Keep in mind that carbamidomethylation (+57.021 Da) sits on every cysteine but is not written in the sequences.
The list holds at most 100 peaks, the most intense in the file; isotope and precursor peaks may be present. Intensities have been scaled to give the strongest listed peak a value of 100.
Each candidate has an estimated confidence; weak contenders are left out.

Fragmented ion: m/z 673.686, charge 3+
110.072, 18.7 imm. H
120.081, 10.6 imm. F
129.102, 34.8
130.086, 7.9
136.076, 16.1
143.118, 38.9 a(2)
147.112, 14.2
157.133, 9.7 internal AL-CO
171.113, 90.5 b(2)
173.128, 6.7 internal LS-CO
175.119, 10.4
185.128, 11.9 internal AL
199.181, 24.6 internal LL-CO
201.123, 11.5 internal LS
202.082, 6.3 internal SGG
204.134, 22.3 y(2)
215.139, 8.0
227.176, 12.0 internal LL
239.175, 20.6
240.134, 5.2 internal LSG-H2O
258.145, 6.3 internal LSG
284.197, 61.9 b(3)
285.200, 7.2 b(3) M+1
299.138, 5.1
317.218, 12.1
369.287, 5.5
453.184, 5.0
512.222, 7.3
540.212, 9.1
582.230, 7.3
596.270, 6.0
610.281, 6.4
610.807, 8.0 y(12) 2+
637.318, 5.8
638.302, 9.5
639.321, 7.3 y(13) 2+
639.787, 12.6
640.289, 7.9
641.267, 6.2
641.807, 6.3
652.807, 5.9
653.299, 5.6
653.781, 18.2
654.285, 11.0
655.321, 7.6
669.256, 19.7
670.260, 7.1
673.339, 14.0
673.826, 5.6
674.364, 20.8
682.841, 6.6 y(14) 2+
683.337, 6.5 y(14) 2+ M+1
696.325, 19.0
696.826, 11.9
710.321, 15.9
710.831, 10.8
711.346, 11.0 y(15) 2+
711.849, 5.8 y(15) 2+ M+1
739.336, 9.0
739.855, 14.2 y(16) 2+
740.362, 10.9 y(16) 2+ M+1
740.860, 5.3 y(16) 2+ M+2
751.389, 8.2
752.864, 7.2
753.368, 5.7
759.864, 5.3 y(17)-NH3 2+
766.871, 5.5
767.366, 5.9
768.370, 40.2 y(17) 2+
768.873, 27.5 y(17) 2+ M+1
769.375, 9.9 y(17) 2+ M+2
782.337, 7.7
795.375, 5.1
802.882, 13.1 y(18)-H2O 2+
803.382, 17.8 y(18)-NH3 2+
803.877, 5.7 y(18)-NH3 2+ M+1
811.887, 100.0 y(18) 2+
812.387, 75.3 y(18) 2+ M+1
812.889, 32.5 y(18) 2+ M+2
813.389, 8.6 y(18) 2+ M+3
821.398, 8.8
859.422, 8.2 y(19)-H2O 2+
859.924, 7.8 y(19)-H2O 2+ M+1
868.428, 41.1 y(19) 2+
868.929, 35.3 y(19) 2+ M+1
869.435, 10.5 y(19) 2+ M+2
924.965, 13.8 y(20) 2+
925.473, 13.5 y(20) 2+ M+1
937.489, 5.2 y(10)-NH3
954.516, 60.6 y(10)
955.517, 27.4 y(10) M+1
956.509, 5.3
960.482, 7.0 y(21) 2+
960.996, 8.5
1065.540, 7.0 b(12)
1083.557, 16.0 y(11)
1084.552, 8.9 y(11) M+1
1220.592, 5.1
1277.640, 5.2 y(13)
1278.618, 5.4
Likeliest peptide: VALLSGGGSGHEPAHAGFIGKG - 98%
Theoretical neutral mass: 2018.0334 Da; Explained intensity: 68%; Cleavages seen: 13 of 21; Protein: Triokinase/FMN cyclase (TKFC, Q3LXA3); Location: 49-70; Neutral mass: 2018.036 Da

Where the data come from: The sample was sourced from Homo sapiens. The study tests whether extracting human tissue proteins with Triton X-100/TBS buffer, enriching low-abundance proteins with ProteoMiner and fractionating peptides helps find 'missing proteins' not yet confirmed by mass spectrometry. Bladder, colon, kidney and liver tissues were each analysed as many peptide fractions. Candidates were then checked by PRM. Conditions of this sample: material: liver tissue; method: LC-MS/MS, Q Exactive HF. Note that fragmentation was by HCD.